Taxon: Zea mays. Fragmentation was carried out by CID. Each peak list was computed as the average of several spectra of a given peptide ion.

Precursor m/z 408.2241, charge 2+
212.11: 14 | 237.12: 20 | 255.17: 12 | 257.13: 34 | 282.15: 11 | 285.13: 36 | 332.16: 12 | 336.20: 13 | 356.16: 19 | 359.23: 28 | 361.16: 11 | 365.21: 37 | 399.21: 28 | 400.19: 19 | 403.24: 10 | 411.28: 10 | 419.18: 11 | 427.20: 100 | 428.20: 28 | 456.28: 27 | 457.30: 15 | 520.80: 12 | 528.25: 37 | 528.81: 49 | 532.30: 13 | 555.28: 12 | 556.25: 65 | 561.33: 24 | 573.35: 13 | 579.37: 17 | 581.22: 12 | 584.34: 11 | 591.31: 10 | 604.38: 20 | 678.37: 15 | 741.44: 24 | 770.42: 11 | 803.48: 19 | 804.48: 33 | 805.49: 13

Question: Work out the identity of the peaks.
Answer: y6 (678.37); b2 +HF (285.13); b4 +AA (427.20); b5 +E (556.25); a2 (257.13); a5 (528.25); parent-18^2 (399.21)

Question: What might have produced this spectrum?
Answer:
1. HFAAEIK - 0.99

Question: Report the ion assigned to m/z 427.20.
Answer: Peak at m/z 427.20, assigned b4: the first 4 residues (HFAA), charge 1+.

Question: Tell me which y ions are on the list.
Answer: y6.